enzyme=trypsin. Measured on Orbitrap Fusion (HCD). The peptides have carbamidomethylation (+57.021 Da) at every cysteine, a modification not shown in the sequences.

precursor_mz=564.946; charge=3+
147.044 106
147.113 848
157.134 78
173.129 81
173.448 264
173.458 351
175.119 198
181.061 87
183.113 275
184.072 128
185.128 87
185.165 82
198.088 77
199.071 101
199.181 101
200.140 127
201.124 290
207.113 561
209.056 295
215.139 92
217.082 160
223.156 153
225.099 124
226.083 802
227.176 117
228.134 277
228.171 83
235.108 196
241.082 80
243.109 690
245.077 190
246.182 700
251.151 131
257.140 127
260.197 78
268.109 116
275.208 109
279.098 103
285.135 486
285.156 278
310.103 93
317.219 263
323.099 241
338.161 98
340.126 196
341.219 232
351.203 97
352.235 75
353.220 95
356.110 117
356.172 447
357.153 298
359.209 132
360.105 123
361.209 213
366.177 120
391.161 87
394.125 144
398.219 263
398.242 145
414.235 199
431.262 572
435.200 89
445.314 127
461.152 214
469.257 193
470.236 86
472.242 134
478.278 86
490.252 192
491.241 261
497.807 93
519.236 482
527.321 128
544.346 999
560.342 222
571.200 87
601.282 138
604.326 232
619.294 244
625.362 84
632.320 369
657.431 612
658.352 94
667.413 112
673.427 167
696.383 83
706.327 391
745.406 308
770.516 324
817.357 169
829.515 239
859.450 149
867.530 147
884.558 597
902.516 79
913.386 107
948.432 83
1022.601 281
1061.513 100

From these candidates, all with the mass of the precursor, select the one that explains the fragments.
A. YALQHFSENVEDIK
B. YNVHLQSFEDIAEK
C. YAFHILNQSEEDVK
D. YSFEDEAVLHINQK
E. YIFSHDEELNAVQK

Candidate C. b and y ion matches: 3 for A, 1 for B, 13 for C, 1 for D and 1 for E.

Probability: 0.99
Fragment assignments: 147.11 is y1, 246.18 is y2, 361.21 is y3, 490.25 is y4, 619.29 is y5, 706.33 is y6, 948.43 is y8, 1061.51 is y9, 235.11 is b2, 519.24 is b4, 632.32 is b5, 745.41 is b6, 859.45 is b7, 228.17 is y2-H2O, 472.24 is y4-H2O, 601.28 is y5-H2O, 817.36 is y7-NH3, 207.11 is a2, 491.24 is a4, 604.33 is a5, 341.22 is internal ILN, 356.17 is internal AFH, 398.22 is internal FHI, 461.15 is internal SEED, 469.26 is internal AFHI, 478.28 is internal HILN
Probable co-eluting peptide: NQNLILNGIK [z=2] - 243.11 is b2, 260.20 is y2, 317.22 is y3, 357.15 is b3, 431.26 is y4, 470.24 is b4, 544.35 is y5, 657.43 is y6, 770.52 is y7, 884.56 is y8